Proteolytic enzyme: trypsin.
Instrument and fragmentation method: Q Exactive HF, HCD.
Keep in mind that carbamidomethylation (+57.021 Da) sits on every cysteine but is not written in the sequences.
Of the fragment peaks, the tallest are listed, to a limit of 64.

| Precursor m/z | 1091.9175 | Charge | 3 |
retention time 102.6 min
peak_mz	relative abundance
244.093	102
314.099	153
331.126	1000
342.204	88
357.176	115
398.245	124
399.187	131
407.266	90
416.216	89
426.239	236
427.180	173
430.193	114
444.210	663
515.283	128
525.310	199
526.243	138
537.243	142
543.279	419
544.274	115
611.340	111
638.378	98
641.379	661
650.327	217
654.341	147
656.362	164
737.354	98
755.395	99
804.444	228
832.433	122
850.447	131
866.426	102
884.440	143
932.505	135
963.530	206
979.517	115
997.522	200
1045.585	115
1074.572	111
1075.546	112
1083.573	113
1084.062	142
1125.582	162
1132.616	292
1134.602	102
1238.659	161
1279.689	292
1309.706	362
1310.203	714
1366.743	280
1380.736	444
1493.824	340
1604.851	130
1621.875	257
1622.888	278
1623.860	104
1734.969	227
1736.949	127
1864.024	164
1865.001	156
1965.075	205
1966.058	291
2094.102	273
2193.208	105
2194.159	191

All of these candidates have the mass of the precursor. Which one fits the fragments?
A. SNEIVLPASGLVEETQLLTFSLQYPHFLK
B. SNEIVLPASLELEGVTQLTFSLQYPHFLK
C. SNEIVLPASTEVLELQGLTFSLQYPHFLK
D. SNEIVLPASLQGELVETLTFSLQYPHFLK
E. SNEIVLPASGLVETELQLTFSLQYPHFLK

Option E, SNEIVLPASGLVETELQLTFSLQYPHFLK.

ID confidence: 99%
Fragment annotation: 244.09 = int. NE, 314.10 = b3-NH3, 331.13 = b3, 342.20 = int. EIV, 357.18 = int. NEI, 407.27 = y3, 416.22 = a4, 426.24 = int. PASGL, 427.18 = b4-NH3, 444.21 = b4, 515.28 = a5, 526.24 = int. QYPH, 543.28 = b5, 641.38 = y5, 656.36 = b6, 804.44 = y6, 932.51 = y7, 1045.59 = y8, 1132.62 = y9, 1279.69 = y10, 1309.71 = b13, 1380.74 = y11, 1493.82 = y12, 1604.85 = y13-NH3, 1621.88 = y13, 1622.89 = y13 M+1, 1734.97 = y14, 1864.02 = y15, 1965.08 = y16, 2094.10 = y17